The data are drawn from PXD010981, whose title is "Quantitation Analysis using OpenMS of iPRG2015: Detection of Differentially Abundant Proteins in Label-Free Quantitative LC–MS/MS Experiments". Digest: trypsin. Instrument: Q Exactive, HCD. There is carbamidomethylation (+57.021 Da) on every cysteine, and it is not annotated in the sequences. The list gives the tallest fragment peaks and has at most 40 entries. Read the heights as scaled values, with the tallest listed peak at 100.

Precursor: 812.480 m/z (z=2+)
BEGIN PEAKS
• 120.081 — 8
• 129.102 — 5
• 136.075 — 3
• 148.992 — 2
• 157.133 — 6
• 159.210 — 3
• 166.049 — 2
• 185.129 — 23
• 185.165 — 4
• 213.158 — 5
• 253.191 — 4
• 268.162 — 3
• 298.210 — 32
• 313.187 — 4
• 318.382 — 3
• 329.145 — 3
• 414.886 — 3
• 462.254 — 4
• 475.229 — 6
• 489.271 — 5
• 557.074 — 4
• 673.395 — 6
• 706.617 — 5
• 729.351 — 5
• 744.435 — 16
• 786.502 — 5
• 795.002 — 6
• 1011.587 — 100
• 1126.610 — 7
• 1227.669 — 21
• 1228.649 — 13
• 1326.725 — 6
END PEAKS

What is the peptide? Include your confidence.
{"ALIVTDPGIAAIGLSGR": "90%"}

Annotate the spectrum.
1011.587 = y11 | 298.210 = b3 | 185.129 = b2 | 1227.669 = y13 | 744.435 = y8 | 1126.610 = y12 | 1326.725 = y14 | 157.133 = a2 | 673.395 = y7 | 213.158 = IV internal | 489.271 = y5 | 313.187 = GIAA internal | 185.165 = IV-28 internal | 268.162 = PGI internal